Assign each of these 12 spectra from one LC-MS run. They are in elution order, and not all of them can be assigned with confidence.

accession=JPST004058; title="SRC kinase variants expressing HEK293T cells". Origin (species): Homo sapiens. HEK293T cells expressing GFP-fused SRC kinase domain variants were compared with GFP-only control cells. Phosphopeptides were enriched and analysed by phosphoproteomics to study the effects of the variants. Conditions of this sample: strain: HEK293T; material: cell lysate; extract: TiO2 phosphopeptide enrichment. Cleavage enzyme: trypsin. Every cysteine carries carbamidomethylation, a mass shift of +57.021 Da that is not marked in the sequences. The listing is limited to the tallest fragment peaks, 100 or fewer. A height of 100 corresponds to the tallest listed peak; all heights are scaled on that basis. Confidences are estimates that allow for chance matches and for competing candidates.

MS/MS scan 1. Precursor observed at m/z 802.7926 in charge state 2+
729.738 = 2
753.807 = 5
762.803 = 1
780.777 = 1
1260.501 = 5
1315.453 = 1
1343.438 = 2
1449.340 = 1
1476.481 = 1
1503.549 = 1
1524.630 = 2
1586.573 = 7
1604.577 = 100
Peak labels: 1260.501 is y9, 1503.549 is y10, 1343.438 is b9, 729.738 is b10++, 1315.453 is a9, 753.807 is precursor-H3PO4++, 1604.577 is precursor
Best match: TY(ph)HY(ph)HCALHDK - 0.85; T(ph)YHY(ph)HCALHDK - 0.05
These differ only in where the modification sits.
Calculated mass: 1603.5680 Da; Precursor mass error: +1.6 ppm; Stretches of unproven order: H3-H9

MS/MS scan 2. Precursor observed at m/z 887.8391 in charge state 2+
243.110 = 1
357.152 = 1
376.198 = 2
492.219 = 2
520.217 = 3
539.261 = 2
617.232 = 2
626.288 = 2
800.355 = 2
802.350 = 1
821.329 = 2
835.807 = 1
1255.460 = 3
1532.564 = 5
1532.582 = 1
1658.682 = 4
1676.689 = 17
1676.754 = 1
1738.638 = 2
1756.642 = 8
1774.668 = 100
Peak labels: 376.198 is y4, 539.261 is y5, 626.288 is y6, 800.355 is y8, 1255.460 is y13, 1532.564 is y16, 243.110 is b2, 357.152 is b4, 520.217 is b5, 617.232 is b7-NH3, 492.219 is a5, 1774.668 is precursor
Best match: NQGGYGGSSS(ph)SSSYGSGR - 0.35; NQGGYGGSS(ph)SSSSYGSGR - 0.30; NQGGYGGS(ph)SSSSSYGSGR - 0.25
These differ only in where the modification sits.

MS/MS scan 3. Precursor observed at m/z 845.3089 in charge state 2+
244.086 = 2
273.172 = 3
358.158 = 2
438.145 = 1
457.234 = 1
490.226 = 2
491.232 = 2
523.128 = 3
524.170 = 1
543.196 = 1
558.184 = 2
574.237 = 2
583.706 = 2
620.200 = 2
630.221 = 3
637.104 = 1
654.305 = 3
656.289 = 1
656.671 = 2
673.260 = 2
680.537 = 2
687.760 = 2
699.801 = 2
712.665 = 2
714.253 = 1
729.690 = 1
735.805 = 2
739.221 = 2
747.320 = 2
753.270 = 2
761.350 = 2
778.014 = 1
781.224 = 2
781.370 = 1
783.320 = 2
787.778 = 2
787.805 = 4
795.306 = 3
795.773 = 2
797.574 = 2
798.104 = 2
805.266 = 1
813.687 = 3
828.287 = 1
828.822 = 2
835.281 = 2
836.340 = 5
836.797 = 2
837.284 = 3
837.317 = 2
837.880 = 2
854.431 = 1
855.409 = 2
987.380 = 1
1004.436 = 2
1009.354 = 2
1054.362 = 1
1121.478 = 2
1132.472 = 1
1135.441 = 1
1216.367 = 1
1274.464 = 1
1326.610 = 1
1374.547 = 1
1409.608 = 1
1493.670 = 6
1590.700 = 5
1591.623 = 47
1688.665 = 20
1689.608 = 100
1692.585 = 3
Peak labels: 543.196 is y5, 656.289 is y6, 987.380 is y9, 1004.436 is y10-H3PO4, 490.226 is b4-H3PO4, 1274.464 is b11-NH3, 836.797 is precursor-NH3++, 1689.608 is precursor
Best match: KYES(ph)DEDSLGSS(ph)GR - 0.40; KYES(ph)DEDSLGS(ph)SGR - 0.30; KYES(ph)DEDS(ph)LGSSGR - 0.10
These differ only in where the modification sits.

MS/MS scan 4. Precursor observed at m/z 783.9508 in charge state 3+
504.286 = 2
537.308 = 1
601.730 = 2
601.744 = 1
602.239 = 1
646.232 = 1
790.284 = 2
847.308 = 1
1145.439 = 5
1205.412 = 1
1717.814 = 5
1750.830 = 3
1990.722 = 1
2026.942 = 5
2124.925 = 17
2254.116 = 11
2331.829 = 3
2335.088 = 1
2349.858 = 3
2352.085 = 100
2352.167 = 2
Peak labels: 646.232 is y6, 790.284 is y8, 847.308 is y9, 1145.439 is y13, 601.730 is y14++, 1990.722 is y21, 1205.412 is b12, 602.239 is b6-H2O
Best match: NMGGPYGGGNY(ph)GPGGSGGSGGY(ph)GGR - 0.65; NMGGPY(ph)GGGNYGPGGSGGSGGY(ph)GGR - 0.25
These differ only in where the modification sits.

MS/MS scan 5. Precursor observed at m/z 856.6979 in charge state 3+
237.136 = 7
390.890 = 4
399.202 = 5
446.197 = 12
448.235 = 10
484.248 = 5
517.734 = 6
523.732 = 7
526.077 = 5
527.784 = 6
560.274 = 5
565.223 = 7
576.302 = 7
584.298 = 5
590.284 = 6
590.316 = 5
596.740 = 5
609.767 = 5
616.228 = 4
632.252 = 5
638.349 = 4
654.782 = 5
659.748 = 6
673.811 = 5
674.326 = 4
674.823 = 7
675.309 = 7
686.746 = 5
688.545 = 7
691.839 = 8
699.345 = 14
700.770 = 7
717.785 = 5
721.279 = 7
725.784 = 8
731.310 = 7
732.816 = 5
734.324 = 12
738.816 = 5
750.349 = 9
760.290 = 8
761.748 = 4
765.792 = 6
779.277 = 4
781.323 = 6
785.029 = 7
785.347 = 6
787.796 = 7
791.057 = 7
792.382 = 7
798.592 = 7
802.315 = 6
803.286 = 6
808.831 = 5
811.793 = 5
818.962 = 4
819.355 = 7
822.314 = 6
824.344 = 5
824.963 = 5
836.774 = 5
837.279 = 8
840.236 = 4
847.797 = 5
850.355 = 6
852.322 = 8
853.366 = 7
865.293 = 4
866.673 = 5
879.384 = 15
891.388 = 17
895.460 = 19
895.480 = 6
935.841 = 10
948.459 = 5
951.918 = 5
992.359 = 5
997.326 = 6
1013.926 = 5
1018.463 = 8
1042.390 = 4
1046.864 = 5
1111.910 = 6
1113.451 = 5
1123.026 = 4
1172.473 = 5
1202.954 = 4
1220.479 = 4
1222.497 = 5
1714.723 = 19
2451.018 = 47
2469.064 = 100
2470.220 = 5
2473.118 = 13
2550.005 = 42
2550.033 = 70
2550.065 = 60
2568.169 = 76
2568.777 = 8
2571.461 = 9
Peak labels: 734.324 is y6, 948.459 is y8, 824.344 is y14++, 1220.479 is y21++, 616.228 is b10++, 659.748 is b11++, 760.290 is b13++, 802.315 is b14-NH3++, 852.322 is b15-H2O++, 1202.954 is b21-NH3++
Best match: KPDGVKES(ph)T(ph)ESSNTTIEDEDVK - 0.20; KPDGVKES(ph)TES(ph)SNTTIEDEDVK - 0.20; KPDGVKEST(ph)ES(ph)SNTTIEDEDVK - 0.15; KPDGVKESTES(ph)S(ph)NTTIEDEDVK - 0.10
These differ only in where the modification sits.

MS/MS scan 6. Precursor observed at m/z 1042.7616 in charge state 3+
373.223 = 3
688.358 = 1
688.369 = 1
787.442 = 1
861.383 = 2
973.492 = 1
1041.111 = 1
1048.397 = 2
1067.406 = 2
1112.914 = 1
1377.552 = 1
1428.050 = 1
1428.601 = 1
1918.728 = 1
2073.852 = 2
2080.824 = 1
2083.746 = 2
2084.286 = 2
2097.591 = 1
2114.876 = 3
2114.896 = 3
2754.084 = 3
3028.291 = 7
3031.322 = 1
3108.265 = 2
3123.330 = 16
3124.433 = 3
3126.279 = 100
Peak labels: no assignments
Best match: unidentified

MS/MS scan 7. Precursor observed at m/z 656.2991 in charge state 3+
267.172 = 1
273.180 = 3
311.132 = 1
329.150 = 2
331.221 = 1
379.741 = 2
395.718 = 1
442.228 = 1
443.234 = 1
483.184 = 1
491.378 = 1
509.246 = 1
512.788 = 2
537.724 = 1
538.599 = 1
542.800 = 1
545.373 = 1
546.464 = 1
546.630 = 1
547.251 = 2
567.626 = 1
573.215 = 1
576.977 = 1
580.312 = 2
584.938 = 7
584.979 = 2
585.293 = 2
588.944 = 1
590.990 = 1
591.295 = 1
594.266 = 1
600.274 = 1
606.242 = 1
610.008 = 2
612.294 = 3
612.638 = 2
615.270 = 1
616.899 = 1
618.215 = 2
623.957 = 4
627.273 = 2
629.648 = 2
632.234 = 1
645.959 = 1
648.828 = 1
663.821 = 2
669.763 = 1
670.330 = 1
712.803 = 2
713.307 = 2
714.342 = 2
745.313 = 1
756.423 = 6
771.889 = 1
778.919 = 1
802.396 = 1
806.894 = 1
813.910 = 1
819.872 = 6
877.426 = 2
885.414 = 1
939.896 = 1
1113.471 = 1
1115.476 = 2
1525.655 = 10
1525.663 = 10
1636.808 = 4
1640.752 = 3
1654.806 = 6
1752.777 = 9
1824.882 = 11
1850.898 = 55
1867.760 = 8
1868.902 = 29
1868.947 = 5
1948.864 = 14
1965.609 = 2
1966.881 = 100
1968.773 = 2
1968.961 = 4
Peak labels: 331.221 is y2, 273.180 is y4++, 591.295 is y9++, 712.803 is y10++, 1525.655 is y11, 819.872 is y12++, 1752.777 is y13, 329.150 is b3, 442.228 is b4, 663.821 is y10-H3PO4++, 714.342 is y11-H3PO4++, 1654.806 is y13-H3PO4, 885.414 is y14-H3PO4++, 311.132 is b3-H2O, 713.307 is b12-H3PO4++, 1966.881 is precursor
Best match: VDNLTY(ph)RTS(ph)PDTLRR - 0.65; VDNLTY(ph)RT(ph)SPDTLRR - 0.20
These differ only in where the modification sits.

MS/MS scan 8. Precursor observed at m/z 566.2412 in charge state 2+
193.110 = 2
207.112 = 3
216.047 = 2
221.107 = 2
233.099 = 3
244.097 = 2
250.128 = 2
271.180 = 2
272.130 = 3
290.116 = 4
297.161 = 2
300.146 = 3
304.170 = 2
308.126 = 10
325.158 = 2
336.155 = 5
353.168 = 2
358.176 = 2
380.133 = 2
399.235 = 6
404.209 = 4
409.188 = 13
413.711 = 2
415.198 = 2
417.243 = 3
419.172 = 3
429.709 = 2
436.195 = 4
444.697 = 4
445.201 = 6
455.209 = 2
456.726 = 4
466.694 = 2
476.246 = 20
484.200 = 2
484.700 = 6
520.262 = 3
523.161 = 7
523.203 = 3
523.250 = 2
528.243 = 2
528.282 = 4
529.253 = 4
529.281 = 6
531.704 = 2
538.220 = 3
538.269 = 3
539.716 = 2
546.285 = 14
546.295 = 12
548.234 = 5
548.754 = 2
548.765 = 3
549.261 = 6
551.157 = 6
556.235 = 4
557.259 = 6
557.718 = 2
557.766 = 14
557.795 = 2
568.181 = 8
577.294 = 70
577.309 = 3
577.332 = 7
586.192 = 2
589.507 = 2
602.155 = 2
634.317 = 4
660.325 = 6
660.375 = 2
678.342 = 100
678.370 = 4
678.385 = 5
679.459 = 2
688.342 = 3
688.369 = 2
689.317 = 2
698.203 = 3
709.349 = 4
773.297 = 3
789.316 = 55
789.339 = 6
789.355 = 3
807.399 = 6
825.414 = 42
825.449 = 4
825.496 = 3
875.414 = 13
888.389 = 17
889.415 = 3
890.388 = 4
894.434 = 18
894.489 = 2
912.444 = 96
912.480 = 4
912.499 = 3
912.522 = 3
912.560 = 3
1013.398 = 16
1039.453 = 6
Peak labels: 417.243 is y3, 546.285 is y4, 789.316 is y5, 888.389 is y6, 444.697 is y6++, 244.097 is b2, 586.192 is b4, 271.180 is y2-NH3, 399.235 is y3-H2O, 528.282 is y4-H2O, 529.253 is y4-NH3, 568.181 is b4-H2O, 698.203 is b5-NH3, 557.718 is precursor-NH3++
Best match: ENVY(ph)EELR - 0.98
Calculated mass: 1130.4645 Da; Precursor mass error: +2.9 ppm; Stretches of unproven order: E1-N2, E6-R8

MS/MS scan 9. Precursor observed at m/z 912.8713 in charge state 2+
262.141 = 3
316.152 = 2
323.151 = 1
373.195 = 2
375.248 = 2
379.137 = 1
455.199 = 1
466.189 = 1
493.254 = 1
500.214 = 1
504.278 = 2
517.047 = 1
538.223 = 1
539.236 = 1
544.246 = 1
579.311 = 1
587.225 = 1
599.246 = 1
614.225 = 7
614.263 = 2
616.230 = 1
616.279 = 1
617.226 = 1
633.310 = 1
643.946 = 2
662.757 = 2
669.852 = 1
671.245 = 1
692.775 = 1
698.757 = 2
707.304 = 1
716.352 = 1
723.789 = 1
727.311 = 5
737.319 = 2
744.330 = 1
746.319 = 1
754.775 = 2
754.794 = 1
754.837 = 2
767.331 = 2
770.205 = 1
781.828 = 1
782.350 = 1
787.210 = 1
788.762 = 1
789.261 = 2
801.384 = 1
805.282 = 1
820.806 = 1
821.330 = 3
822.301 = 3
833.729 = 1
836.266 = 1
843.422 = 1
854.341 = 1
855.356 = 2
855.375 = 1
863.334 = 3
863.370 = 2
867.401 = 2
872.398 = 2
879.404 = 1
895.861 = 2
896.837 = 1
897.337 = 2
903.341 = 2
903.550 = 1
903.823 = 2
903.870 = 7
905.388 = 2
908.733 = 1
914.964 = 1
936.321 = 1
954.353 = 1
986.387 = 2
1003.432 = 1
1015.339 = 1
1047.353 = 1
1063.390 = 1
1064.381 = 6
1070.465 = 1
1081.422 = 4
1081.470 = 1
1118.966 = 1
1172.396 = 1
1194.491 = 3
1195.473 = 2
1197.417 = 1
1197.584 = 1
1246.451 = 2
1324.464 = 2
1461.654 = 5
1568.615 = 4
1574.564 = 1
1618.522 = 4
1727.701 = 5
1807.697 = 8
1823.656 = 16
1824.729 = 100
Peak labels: 822.301 is y7, 1081.422 is y9, 1194.491 is y10, 1568.615 is y13, 500.214 is b5, 744.330 is b7, 872.398 is b8, 1003.432 is b9, 1246.451 is b10, 805.282 is y7-NH3, 936.321 is y8-NH3, 1063.390 is y9-H2O, 1064.381 is y9-NH3, 614.225 is b6-NH3, 727.311 is b7-NH3, 855.375 is b8-NH3, 986.387 is b9-NH3, 1574.564 is b14-NH3, 903.870 is precursor-H2O++, 1824.729 is precursor
Best match: QGAENMIQMY(ph)SNGSSK - 0.75; QGAENMIQMYS(ph)NGSSK - 0.05
These differ only in where the modification sits.

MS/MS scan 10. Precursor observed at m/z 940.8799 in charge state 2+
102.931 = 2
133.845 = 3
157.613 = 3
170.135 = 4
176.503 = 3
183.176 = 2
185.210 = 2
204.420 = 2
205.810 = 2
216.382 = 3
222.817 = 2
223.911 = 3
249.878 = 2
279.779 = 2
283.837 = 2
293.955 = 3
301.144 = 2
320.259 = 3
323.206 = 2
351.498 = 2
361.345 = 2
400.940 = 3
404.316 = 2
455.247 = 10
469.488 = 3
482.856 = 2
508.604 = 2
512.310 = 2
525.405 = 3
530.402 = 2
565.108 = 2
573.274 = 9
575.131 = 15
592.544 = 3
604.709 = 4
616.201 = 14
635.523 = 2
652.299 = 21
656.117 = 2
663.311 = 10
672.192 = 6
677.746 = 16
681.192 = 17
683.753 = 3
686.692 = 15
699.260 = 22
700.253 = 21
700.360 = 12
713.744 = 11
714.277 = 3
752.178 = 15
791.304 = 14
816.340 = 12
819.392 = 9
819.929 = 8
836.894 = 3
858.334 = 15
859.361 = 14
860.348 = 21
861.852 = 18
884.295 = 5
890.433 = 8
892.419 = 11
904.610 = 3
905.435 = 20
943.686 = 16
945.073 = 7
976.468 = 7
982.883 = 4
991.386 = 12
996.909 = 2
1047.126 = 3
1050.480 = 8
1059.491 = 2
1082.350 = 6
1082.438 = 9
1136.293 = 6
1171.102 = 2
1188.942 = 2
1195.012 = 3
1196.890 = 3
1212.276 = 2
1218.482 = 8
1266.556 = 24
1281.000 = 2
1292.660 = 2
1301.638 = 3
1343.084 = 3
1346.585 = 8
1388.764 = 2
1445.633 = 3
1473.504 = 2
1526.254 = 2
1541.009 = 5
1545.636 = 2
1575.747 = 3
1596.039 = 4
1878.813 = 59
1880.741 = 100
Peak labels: 663.311 is y5, 819.392 is y7, 890.433 is y8, 1050.480 is y9, 861.852 is y14++, 616.201 is b5, 1880.741 is precursor
Best match: SAVDY(ph)NTCAGVWSQDK - 0.90
Calculated mass: 1879.7448 Da; Precursor mass error: +0.2 ppm; Stretches of unproven order: S1-A2, V3-Y5, N6-T7, G10-V11, W12-K16

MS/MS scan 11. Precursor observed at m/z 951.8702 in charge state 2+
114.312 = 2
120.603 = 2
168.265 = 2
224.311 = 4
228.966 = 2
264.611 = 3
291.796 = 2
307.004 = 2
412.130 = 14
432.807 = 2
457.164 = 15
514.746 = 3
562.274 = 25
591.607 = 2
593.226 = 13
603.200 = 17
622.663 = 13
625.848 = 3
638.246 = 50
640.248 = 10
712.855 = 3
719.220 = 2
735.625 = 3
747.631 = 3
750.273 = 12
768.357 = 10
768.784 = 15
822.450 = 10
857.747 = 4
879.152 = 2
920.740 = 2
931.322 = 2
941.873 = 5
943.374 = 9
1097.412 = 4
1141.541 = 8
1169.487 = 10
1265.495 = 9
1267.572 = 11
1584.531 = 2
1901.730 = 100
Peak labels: 562.274 is y4, 1097.412 is y7, 1265.495 is y9, 638.246 is b6, 457.164 is b5-H2O, 943.374 is precursor-NH3++, 412.130 is internal-PAY(ph)
Best match: SSDANYPAY(ph)YESWNR - 0.40; SSDANYPAYY(ph)ESWNR - 0.15
These differ only in where the modification sits.

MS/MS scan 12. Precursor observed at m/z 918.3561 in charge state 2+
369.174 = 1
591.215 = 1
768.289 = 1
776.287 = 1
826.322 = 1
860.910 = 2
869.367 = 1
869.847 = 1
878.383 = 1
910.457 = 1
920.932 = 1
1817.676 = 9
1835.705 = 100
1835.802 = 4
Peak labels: 776.287 is y10++, 869.367 is precursor-H3PO4++, 1835.705 is precursor
Best match: NAVEEY(ph)VY(ph)DFRDR - 0.60